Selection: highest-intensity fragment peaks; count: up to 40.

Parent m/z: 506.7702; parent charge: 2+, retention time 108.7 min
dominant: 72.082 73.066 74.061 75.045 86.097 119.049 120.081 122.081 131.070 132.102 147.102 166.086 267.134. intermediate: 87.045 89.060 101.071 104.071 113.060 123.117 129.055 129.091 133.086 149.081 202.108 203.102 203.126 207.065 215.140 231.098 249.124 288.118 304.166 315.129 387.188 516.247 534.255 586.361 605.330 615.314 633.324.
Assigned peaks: 72.08 [imm V]; 74.06 [a1]; 86.10 [imm L/I]; 120.08 [imm F]; 166.09 [y1]; 203.10 [a2]; 215.14 [IT internal]; 231.10 [b2]; 249.12 [y2-H2O]; 267.13 [y2]; 288.12 [b3]; 304.17 [GVF internal]; 387.19 [b4]; 516.25 [b5-H2O]; 534.26 [b5]; 605.33 [a6]; 615.31 [b6-H2O]; 633.32 [b6]
Suggested sequence: TEGVFVITF (prob. 0.99)
Modified residues: none
Theoretical neutral mass: 1011.5277 Da
Precursor mass error: -1.8 ppm
Share of listed intensity explained: 59%
Cleavages seen: 7 of 8
Protein match: DIS3-like exonuclease 1 (DIS3L, Q8TF46)
Observed mass: 1011.526 Da

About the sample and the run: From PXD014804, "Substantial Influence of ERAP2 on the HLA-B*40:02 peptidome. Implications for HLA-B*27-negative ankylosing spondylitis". The analysed material came from Homo sapiens. Recorded for this sample: strain: HMy2.C1R transfected with HLA-B*40:02; material: B lymphoblastoid cells; extract: HLA class I-bound peptides (W6/32 immunoaffinity, acid elution). Prep note: protease digestion skipped. MS/MS on Q Exactive, fragmentation by HCD.